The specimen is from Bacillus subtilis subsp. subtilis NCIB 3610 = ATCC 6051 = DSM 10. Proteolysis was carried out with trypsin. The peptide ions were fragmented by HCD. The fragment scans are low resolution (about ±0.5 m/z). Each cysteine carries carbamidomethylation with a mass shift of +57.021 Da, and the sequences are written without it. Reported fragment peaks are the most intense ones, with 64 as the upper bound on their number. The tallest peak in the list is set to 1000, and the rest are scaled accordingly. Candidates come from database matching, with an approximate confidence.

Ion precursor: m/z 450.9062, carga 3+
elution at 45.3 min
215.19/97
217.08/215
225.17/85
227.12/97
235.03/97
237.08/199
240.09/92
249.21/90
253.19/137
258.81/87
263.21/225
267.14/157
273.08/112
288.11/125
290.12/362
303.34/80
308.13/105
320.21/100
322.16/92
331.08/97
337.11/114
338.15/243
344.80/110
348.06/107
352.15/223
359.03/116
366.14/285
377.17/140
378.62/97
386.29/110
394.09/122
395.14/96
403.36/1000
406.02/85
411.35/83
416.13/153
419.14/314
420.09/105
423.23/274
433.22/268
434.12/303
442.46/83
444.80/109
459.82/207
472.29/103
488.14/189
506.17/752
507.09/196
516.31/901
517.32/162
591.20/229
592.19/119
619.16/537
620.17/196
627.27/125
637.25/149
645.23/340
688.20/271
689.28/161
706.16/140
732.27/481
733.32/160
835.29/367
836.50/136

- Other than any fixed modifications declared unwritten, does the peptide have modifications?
  No, there is none to report.

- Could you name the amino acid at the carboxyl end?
  That is arginine (R).

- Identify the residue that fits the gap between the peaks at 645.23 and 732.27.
  They sit 87.04 apart, and that matches serine (S) (residue mass 87.03).

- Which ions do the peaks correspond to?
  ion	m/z
y2 +DR	290.12
y3 +L	403.36
y4 +L	516.31
y5 +E	645.23
y6 +S	732.27
y7++ +L	423.23
b3 +RFD	419.14
b4 +S	506.17
b5 +L	619.16
b6 +S	706.16
b7 +E	835.29
b4-H2O	488.14
b3 13C	420.09
b4 13C	507.09
y4 13C	517.32
b5 13C	620.17
y6 13C	733.32

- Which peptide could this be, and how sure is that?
  RFDSLSELLDR (firm)

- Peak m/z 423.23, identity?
  At m/z 423.23: y7++, corresponding to the last 7 residues (LSELLDR), charge 2+.

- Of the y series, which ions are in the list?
  y2, y3, y4, y5, y6 and y7.

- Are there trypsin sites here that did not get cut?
  No cut occurred after R1, so the count is 1.